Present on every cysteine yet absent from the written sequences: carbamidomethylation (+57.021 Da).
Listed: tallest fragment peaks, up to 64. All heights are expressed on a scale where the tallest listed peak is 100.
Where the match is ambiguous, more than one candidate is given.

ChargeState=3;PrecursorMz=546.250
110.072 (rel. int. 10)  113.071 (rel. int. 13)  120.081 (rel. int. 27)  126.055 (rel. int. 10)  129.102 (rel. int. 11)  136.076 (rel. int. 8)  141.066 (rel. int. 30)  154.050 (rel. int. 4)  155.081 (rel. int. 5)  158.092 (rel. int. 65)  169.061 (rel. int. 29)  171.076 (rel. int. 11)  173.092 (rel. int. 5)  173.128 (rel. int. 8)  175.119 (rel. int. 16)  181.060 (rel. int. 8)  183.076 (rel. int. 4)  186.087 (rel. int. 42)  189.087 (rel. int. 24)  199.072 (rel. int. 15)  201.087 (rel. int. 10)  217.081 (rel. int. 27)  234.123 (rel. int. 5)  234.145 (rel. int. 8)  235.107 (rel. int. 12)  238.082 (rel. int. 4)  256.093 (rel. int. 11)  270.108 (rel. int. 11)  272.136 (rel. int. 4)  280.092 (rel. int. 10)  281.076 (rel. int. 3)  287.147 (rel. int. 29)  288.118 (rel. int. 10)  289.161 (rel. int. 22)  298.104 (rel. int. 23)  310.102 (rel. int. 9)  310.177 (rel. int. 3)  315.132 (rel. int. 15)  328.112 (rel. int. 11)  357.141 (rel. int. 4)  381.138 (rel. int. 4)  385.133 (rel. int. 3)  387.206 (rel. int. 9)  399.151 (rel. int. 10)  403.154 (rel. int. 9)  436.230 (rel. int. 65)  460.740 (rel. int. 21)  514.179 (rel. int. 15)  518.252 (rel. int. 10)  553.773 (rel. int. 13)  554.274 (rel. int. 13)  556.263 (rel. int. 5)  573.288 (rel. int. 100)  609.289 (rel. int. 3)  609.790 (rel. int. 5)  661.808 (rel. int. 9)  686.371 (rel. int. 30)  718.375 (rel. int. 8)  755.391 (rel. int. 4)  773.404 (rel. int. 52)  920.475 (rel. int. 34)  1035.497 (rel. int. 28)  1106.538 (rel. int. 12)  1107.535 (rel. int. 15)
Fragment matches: 175.12 y1+ +R, 289.16 y2+ +N, 436.23 y3+ +F, 573.29 y4+ +H, 287.15 y4++, 686.37 y5+ +I, 773.40 y6+ +S, 387.21 y6++, 920.48 y7+ +F, 460.74 y7++, 1035.50 y8+ +D, 518.25 y8++, 1106.54 y9+ +A, 553.77 y9++, 661.81 y11++ +SE, 186.09 b2+ +NA, 315.13 b3+ +E, 272.14 y2-NH3+, 556.26 y4-NH3+, 755.39 y6-H2O+, 609.29 y10-H2O++, 169.06 b2-NH3+, 298.10 b3-NH3+, 385.13 b4-NH3+, 514.18 b5-NH3+, 158.09 a2+, 173.09 int AE-CO, 183.08 int AE-H2O, 189.09 int ES-CO, 199.07 int ES-H2O, 201.09 int AE, 217.08 int ES, 235.11 int FS, 270.11 int AES-H2O, 288.12 int AES, 110.07 imm. H, 120.08 imm. F, 554.27 y9++ isotope, 609.79 y10-H2O++ isotope, 1107.54 y9+ isotope
Interpretation: NAESEADFSIHFNR
Certainty: 99%
Elemental formula: C70H101N21O25 | Cleavages seen: 11 of 13

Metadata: In terms of species, the sample is from Homo sapiens. The method of fragmentation was HCD.